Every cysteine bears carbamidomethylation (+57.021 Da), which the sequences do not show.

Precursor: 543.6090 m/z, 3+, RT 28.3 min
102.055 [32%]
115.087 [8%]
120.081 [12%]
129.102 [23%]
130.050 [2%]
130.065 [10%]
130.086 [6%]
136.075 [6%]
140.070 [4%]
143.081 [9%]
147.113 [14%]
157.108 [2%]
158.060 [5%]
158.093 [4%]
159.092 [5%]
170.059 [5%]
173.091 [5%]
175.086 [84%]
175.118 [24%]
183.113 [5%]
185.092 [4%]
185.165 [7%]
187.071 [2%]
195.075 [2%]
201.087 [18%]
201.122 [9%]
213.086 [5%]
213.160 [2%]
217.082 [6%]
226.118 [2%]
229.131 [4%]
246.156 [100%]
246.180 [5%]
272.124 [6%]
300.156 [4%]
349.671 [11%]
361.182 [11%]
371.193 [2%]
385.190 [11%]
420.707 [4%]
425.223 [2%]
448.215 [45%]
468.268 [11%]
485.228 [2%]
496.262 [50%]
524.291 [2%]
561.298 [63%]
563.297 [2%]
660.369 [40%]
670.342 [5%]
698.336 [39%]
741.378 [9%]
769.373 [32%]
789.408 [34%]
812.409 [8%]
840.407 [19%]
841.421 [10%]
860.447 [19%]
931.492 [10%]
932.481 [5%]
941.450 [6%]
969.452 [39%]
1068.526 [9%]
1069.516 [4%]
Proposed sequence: FHATRGPDVSLSADR
How sure: 0.50
Could also be: FHATRGPDSVLSADR 0.35
The order of two neighbouring residues is in doubt.
Measured neutral mass: 1627.805 Da
Ion assignments, taking the likeliest candidate:
| m/z | ion |
|---|---|
| 120.08 | F immonium |
| 157.11 | y1-18 |
| 158.09 | y1-17 |
| 175.12 | y1 |
| 361.18 | y3 |
| 425.22 | y12^3 |
| 448.22 | y4 |
| 561.30 | y5 |
| 670.34 | b6 |
| 741.38 | y14^2 |
| 1068.53 | b10 |

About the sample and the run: Sample source (organism): Homo sapiens. Conditions of this sample: material: HDL from plasma; clinical group: healthy control (potential kidney donor). Digestion of the proteins employed trypsin. Source instrument: Q Exactive.